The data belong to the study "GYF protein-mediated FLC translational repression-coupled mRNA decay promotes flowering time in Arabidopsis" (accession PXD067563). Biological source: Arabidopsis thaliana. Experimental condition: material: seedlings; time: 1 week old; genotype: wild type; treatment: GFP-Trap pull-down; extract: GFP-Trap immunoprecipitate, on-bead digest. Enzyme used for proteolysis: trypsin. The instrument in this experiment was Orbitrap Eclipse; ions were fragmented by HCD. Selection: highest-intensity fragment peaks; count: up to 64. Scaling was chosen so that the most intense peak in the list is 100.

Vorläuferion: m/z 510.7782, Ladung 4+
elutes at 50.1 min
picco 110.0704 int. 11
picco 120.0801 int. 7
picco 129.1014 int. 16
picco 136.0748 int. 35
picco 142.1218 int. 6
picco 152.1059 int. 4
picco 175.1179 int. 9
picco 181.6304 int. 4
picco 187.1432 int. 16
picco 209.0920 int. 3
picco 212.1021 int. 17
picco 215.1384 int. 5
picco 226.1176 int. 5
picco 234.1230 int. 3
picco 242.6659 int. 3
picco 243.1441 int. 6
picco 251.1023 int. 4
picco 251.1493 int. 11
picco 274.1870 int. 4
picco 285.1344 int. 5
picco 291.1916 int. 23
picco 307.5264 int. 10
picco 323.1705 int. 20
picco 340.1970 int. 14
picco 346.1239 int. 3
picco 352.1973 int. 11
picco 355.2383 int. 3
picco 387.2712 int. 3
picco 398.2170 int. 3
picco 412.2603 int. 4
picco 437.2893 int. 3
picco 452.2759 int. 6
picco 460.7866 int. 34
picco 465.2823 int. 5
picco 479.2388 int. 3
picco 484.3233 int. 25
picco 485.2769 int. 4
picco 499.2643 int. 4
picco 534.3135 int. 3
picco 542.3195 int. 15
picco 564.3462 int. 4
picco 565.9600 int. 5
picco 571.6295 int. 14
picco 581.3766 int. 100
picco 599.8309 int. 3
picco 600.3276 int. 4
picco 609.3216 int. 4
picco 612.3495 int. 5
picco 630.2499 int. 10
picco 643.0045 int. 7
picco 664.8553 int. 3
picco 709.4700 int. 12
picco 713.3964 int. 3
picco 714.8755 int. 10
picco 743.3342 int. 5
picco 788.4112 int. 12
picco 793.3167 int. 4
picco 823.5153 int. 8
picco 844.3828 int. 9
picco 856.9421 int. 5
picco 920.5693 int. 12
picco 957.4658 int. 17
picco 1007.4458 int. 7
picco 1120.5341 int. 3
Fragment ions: 175.1179 = y1, 274.1870 = y2, 387.2712 = y3, 484.3233 = y4, 242.6659 = y4++, 581.3766 = y5, 291.1916 = y5++, 709.4700 = y6, 355.2383 = y6++, 823.5153 = y7, 412.2603 = y7++, 920.5693 = y8, 460.7866 = y8++, 307.5264 = y8+++, 542.3195 = y9++, 599.8309 = y10++, 714.8755 = y12++, 788.4112 = y13++, 856.9421 = y14++, 571.6295 = y14+++, 609.3216 = y15+++, 643.0045 = y16+++, 215.1384 = b2, 465.2823 = b4, 612.3495 = b5, 713.3964 = b6, 957.4658 = b8, 479.2388 = b8++, 1120.5341 = b9, 564.3462 = y5-NH3, 452.2759 = y8-NH3++, 187.1432 = a2, 437.2893 = a4, 212.1021 = internal PN, 243.1441 = internal NK, 251.1493 = internal LH, 285.1344 = internal HF, 340.1970 = internal PNK, 346.1239 = internal TED, 352.1973 = internal TLH, 398.2170 = internal LHF, 499.2643 = internal TLHF, 110.0704 = imm. H, 120.0801 = imm. F, 136.0748 = imm. Y, 600.3276 = y10++ M+1
Sequence: LTLHFTEDYPNKPPIVR (almost certain)
Mods: none
Molecular formula: C95H146N24O26
Mass error: -0.2 ppm
Intensity explained: 82%
Cleavages seen: 16 of 16
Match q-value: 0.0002
Neutral mass: 2039.084 Da